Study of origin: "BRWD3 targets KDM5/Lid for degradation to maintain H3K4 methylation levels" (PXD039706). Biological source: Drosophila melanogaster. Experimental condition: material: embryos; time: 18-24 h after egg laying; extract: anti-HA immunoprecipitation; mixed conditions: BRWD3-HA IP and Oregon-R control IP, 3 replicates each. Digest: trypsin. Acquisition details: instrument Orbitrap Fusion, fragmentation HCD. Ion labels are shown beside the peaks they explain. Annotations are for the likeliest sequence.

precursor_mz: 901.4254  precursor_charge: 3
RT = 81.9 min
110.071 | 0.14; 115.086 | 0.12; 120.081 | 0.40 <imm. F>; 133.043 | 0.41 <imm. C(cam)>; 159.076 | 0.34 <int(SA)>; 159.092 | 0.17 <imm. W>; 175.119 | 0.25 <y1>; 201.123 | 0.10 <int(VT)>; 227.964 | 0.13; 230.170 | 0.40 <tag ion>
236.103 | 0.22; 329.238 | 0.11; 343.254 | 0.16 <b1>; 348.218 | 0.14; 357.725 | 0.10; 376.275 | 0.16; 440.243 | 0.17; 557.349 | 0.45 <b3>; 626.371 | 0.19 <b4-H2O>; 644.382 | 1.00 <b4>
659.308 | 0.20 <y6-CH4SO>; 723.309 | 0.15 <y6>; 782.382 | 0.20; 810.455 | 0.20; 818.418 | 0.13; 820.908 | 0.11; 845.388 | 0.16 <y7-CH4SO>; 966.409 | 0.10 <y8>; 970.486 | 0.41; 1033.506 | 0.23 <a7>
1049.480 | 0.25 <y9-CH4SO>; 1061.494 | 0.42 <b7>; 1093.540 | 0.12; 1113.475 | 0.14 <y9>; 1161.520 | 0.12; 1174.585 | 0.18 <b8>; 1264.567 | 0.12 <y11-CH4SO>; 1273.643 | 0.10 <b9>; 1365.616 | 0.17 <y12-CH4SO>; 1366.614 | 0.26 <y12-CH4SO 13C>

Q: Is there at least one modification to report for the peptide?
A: Yes, the peptide carries a TMT 6/10/11-plex tag on the N-terminus, carbamidomethylation on C6, carbamidomethylation on C7 and oxidation on M19.

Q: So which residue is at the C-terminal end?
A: Arginine, written R.

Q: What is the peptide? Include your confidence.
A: {"[TMT6plex]-LVDSPC[Carbamidomethyl]C[Carbamidomethyl]IVTSQFGWSANM[Oxidation]ER": "99%"}

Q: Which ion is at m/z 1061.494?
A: The peak at m/z 1061.494 comes from b7, that is, the first 7 residues (LVDSPCC), charge 1+.